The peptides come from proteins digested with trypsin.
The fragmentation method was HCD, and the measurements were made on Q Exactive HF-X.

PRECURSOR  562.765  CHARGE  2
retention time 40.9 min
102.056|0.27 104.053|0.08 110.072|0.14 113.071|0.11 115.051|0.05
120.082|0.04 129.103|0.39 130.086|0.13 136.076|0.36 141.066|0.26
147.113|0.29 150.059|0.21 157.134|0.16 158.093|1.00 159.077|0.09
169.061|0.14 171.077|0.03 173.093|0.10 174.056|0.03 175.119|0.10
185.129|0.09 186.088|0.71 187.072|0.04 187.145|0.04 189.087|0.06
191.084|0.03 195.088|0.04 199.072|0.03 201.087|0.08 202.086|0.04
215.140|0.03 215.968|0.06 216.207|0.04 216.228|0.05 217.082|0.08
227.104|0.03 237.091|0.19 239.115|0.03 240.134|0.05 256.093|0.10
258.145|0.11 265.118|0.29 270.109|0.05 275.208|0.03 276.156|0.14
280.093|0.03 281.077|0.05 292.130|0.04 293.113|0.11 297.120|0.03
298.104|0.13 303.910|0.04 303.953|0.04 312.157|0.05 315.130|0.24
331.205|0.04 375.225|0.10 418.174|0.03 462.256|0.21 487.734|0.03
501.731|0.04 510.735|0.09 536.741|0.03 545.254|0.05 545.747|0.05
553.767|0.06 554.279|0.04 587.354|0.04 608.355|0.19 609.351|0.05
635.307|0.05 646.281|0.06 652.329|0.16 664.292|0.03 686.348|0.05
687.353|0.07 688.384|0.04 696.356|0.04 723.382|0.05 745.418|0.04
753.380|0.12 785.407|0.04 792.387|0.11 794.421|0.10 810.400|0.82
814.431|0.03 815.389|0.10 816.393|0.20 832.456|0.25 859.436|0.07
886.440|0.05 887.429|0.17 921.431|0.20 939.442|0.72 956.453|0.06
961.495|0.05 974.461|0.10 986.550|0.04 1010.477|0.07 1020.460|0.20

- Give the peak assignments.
  147.11 (y1), 276.16 (y2), 375.23 (y3), 462.26 (y4), 652.33 (y5), 753.38 (y6), 810.40 (y7), 939.44 (y8), 1010.48 (y9), 186.09 (b2), 315.13 (b3), 129.10 (y1-H2O), 130.09 (y1-NH3), 258.15 (y2-H2O), 635.31 (y5-NH3), 792.39 (y7-H2O), 921.43 (y8-H2O), 169.06 (b2-NH3), 297.12 (b3-H2O), 298.10 (b3-NH3), 158.09 (a2), 141.07 (internal-GT-H2O), 159.08 (internal-GT), 173.09 (internal-AE-CO), 187.07 (internal-EG), 201.09 (internal-AE), 292.13 (internal-TW[+3.9949]), 102.06 (E immonium)

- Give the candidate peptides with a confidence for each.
  1. NAEGTW[+3.9949]SVEK, 90%

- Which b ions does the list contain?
  b2 and b3.